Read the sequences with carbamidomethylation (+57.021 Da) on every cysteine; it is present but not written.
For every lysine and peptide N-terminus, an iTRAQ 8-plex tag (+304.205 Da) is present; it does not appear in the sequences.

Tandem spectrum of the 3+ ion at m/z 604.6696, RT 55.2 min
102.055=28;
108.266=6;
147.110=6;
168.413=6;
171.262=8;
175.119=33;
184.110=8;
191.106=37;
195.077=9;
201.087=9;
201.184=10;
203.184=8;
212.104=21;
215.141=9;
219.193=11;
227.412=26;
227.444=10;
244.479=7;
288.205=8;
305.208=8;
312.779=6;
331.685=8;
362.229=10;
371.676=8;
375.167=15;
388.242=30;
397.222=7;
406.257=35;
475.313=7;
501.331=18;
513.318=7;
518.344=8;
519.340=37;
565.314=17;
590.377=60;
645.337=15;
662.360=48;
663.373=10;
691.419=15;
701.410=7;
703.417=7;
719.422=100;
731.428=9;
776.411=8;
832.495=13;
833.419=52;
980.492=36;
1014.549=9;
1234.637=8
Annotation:
y1 +R 175.119
y2 +L 288.205
y4 +NY 565.314
y5 +P 662.360
y5^2 331.685
y6 +N 776.411
y7 +G 833.419
y8 +F 980.492
b1 +T 406.257
b2 +I 519.340
b3 +A 590.377
b4 +E 719.422
b5 +I 832.495
y5-NH3 645.337
b2-H2O 501.331
b4-H2O 701.410
internal AE 201.087
internal NP 212.104
internal PNY 375.167
Imm-E 102.055
Interpretation: TIAEIFGNPNYLR
Confidence in the match: very high, 99%
Runners-up: n/a
Molecular formula: C76[13C]7H130N21[15N]O23 | Theoretical neutral mass: 1810.9884 Da | Precursor mass error: -0.8 ppm | Neutral mass: 1810.987 Da | Residues whose order the peaks leave open: N10-Y11

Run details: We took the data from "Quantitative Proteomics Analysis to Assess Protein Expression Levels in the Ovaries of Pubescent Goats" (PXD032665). Organism of origin: Capra hircus. Recorded for this sample: strain: Anhui white goat; material: ovary; itraq mix: prepubertal and pubertal ovaries. The proteins had been digested by trypsin. The data come from Q Exactive HF.